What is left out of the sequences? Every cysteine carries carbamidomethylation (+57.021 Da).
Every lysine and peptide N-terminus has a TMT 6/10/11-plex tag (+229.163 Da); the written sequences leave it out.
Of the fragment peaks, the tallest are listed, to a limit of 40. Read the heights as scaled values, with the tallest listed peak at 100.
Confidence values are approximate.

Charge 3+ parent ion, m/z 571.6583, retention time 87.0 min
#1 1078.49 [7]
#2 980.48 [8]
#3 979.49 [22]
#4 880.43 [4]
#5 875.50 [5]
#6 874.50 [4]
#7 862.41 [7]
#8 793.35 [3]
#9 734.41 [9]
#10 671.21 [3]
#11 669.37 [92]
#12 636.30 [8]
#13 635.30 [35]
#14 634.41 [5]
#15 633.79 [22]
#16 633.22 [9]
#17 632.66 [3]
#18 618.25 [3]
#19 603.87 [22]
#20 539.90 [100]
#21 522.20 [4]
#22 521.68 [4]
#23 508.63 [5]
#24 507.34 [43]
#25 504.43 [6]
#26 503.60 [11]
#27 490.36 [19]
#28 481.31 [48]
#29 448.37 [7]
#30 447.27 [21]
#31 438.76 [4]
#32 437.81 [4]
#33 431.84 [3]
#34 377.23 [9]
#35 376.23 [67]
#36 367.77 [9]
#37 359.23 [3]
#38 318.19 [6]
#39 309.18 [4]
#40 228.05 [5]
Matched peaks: 376.23 [y(1)], 507.34 [y(2)], 635.30 [y(3)], 318.19 [y(3)^2], 734.41 [y(4)], 367.77 [y(4)^2], 793.35 [b(5)], 880.43 [b(6)], 979.49 [b(7)], 490.36 [b(7)^2], 1078.49 [b(8)], 539.90 [b(8)^2], 603.87 [b(9)^2], 669.37 [b(10)^2], 359.23 [y(1)-NH3], 618.25 [y(3)-NH3], 862.41 [b(6)-H2O], 431.84 [b(6)-H2O^2], 481.31 [b(7)-H2O^2], 377.23 [y(1) 13C], 636.30 [y(3) 13C], 980.48 [b(7) 13C]
Rank 1: MGDFLSVVQMK, probability 0.99
Formula: C71[13C]8H131N15[15N]2O20S2; Monoisotopic mass: 1711.9407 Da; Precursor error: +7.2 ppm; Share of listed intensity explained: 81%; Source protein: Pyruvate dehydrogenase [ubiquinone] (poxB, P07003); Residues: 440-450; Protein's organism: Escherichia coli; Neutral mass: 1711.953 Da

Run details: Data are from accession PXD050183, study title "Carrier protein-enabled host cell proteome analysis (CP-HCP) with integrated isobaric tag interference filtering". Sampled organism(s): Escherichia coli. Enzyme: trypsin. The mass spectrometer used was Orbitrap Fusion, with CID as the fragmentation method. Expect fragment mass errors of up to 0.5 m/z.